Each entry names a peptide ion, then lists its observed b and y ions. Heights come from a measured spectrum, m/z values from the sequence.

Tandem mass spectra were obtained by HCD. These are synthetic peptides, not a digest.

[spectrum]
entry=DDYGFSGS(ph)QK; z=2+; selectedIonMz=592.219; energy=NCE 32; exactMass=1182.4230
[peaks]
790.313:999 <y7>
231.061:989 <b2>
147.113:789 <y1>
586.223:599 <y5>
275.171:360 <y2>
451.146:280 <b4>
733.292:280 <y6>
394.124:210 <b3>
953.376:160 <y8>

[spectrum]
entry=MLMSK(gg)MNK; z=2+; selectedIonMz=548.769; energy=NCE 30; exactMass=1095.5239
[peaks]
852.407:999 <y6>
245.132:500 <b2>
721.366:460 <y5>
147.113:300 <y1>
965.491:230 <y7>
392.196:100 <y3>
261.156:80 <y2>
426.707:80 <y6(2+)>
483.249:70 <y7(2+)>
634.334:60 <y4>
836.383:50 <b6>
705.342:40 <b5>
376.172:30 <b3>

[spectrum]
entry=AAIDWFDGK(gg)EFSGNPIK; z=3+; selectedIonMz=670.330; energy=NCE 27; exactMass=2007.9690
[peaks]
877.413:999 <y14(2+)>
819.899:639 <y13(2+)>
726.859:569 <y12(2+)>
891.457:500 <y8>
615.346:480 <y6>
762.414:470 <y7>
933.955:450 <y15(2+)>
143.081:290 <b2>
357.250:280 <y3>
528.314:210 <y5>
653.325:200 <y11(2+)>
1305.643:190 <y11>
371.193:160 <b4>
595.812:160 <y10(2+)>
1190.616:150 <y10>
147.113:140 <y1>
256.166:110 <b3>
567.301:90 <y9(2+)>
969.473:90 <y16(2+)>
557.272:80 <b5>
1452.712:60 <y12>
471.293:40 <y4>
1133.595:40 <y9>
381.711:30 <y7(2+)>
704.340:30 <b6>
260.197:20 <y2>
819.367:20 <b7>
1118.526:20 <b9>

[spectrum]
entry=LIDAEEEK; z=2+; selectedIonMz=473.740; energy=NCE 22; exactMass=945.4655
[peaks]
720.305:999 <y6>
227.175:250 <b2>
833.389:120 <y7>
605.278:80 <y5>
342.202:40 <b3>
276.155:20 <y2>
534.241:20 <y4>
417.198:10 <y7(2+)>

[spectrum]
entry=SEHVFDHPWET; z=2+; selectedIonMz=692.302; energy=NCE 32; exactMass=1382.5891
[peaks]
354.141:999 <b3>
532.240:539 <y4>
852.363:430 <b7>
453.209:420 <b4>
715.305:360 <b6>
584.265:230 <y9(2+)>
632.773:230 <b10(2+)>
931.394:220 <y7>
426.685:210 <b7(2+)>
1030.463:180 <y8>
568.251:160 <b9(2+)>
435.187:100 <y3>
600.278:100 <b5>
475.212:90 <b8(2+)>
669.299:70 <y5>
217.082:60 <b2>
784.326:60 <y6>
1167.522:50 <y9>
120.066:40 <y1>
515.735:30 <y8(2+)>
949.416:30 <b8>
466.201:20 <y7(2+)>
1135.496:20 <b9>

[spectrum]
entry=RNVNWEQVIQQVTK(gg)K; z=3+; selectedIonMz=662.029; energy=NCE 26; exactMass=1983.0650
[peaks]
845.484:999 <y6>
1026.512:809 <b8>
927.443:769 <b7>
513.759:719 <b8(2+)>
958.568:589 <y7>
717.425:559 <y5>
490.298:460 <y3>
464.225:420 <b7(2+)>
589.367:390 <y4>
799.385:340 <b6>
1139.596:300 <b9>
670.342:290 <b5>
400.196:280 <b6(2+)>
479.788:280 <y7(2+)>
698.360:230 <b11(2+)>
570.301:190 <b9(2+)>
484.263:180 <b4>
1057.636:170 <y8>
423.246:150 <y6(2+)>
147.113:130 <y1>
634.331:130 <b10(2+)>
389.251:110 <y2>
747.894:90 <b12(2+)>
370.220:80 <b3>
1185.695:80 <y9>
593.351:70 <y9(2+)>
1267.654:70 <b10>
335.675:60 <b5(2+)>
529.322:60 <y8(2+)>
919.487:50 <b14(2+)>
798.418:40 <b13(2+)>
359.216:20 <y5(2+)>
657.872:20 <y10(2+)>

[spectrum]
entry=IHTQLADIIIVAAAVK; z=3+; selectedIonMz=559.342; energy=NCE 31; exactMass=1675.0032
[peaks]
671.445:999 <y7>
779.405:989 <b7>
558.361:719 <y6>
892.489:709 <b8>
459.293:360 <y5>
784.529:340 <y8>
1005.573:260 <b9>
593.341:160 <b5>
388.255:150 <y4>
480.257:120 <b4>
390.206:100 <b7(2+)>
251.150:90 <b2>
246.181:80 <y2>
664.378:80 <b6>
317.218:70 <y3>
446.748:70 <b8(2+)>
147.113:60 <y1>
1012.640:60 <y10>
336.226:50 <y7(2+)>
352.198:40 <b3>
503.290:30 <b9(2+)>
1118.657:30 <b10>
332.692:20 <b6(2+)>
897.613:20 <y9>
297.174:10 <b5(2+)>

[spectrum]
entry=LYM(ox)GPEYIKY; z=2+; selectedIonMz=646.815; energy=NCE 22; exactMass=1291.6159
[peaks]
1016.476:999 <y8>
869.440:859 <y7>
310.176:819 <y2>
983.454:679 <b8>
590.273:500 <y9(2+)>
508.742:460 <y8(2+)>
277.155:410 <b2>
424.190:350 <b3>
812.419:220 <y6>
707.307:160 <b6>
1179.539:140 <y9>
423.260:120 <y3>
182.081:100 <y1>
586.324:100 <y4>
481.212:90 <b4>
556.278:60 <b9(2+)>
1111.549:60 <b9>
715.366:20 <y5>

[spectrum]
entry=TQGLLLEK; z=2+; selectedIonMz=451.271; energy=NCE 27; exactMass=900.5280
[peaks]
672.429:999 <y6>
230.114:400 <b2>
389.239:140 <y3>
147.113:110 <y1>
276.155:110 <y2>
502.324:110 <y4>
400.747:60 <y7(2+)>
287.135:50 <b3>
615.408:50 <y5>
800.488:40 <y7>
400.219:20 <b4>

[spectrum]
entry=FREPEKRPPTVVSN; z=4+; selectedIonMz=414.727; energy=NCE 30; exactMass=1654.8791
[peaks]
669.370:999 <b11(2+)>
619.836:440 <b10(2+)>
133.061:370 <y1>
446.582:190 <b11(3+)>
413.560:170 <b10(3+)>
718.904:150 <b12(2+)>
433.219:80 <b3>
659.315:60 <b5>
713.383:60 <y7>
220.093:50 <y2>
508.616:40 <b13(3+)>
304.177:30 <b2>
472.259:30 <b7(2+)>
479.605:30 <b12(3+)>
330.161:20 <b5(2+)>
499.293:20 <y9(2+)>
612.341:20 <y11(2+)>